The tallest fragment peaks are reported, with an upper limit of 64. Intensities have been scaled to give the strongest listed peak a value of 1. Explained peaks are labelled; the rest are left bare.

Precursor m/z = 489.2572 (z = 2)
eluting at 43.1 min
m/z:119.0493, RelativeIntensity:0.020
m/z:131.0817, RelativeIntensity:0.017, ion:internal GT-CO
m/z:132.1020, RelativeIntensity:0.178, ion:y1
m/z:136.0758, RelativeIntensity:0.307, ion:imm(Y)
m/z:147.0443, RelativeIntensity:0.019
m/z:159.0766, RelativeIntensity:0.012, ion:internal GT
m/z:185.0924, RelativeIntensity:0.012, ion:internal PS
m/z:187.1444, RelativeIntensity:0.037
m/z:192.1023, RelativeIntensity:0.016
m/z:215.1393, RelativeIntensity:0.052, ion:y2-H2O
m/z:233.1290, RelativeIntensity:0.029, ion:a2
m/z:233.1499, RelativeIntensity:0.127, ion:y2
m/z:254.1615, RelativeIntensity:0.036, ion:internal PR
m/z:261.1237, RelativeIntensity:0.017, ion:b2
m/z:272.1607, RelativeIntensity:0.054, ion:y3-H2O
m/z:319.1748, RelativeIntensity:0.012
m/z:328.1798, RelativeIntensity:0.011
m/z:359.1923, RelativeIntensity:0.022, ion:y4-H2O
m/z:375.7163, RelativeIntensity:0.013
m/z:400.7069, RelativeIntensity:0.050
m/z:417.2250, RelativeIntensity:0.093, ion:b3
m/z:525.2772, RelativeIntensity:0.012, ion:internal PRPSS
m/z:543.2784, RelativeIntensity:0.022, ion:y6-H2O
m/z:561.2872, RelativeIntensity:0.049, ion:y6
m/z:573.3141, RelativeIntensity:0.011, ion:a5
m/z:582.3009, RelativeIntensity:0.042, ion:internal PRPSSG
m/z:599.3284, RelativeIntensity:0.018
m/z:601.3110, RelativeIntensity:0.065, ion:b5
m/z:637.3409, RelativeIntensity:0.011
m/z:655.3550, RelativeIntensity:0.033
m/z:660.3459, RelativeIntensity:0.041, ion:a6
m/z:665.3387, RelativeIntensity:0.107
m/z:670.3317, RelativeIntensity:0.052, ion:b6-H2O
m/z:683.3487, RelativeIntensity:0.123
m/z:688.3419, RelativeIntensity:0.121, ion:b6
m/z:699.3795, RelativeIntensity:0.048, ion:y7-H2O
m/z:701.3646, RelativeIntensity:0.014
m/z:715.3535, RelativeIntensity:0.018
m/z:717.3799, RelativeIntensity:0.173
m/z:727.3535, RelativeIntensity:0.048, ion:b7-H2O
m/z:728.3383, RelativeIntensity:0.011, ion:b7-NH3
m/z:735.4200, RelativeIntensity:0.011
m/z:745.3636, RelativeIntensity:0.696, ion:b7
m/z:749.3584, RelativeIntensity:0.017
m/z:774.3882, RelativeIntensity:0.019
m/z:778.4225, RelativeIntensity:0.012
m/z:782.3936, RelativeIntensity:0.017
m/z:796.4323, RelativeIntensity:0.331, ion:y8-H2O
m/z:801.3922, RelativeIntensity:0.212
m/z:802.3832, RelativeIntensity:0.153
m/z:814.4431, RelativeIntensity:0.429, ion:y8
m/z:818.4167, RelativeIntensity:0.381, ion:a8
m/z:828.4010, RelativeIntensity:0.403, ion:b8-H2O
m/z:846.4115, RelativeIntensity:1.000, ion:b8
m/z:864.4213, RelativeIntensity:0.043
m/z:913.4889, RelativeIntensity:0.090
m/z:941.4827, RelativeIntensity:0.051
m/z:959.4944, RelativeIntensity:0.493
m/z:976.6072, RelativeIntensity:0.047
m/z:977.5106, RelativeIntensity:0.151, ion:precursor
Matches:
- YPRPSSGTL: confident, 99%
Mods: none
Calculated mass: 976.4978 Da
Mass error: +2.1 ppm
Bond coverage: 7 of 8
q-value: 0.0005
Source protein: Disabled homolog 2-interacting protein (DAB2IP, Q5VWQ8)
Location: 945-953
Neutral mass: 976.500 Da
Residues whose order the peaks leave open: P4-S5

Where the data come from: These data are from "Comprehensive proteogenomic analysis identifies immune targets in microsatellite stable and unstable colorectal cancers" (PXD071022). Sample organism: Homo sapiens. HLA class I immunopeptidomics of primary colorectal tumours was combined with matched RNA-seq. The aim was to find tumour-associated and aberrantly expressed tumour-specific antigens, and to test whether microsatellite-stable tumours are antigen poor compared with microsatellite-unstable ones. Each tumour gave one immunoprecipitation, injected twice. Conditions of this sample: material: primary tumor tissue (colon); clinical group: colorectal adenocarcinoma; extract: HLA class I peptides (W6/32 immunoprecipitation). Data were acquired on peptides that had not been treated with a protease. Spectra were acquired on Orbitrap Ascend.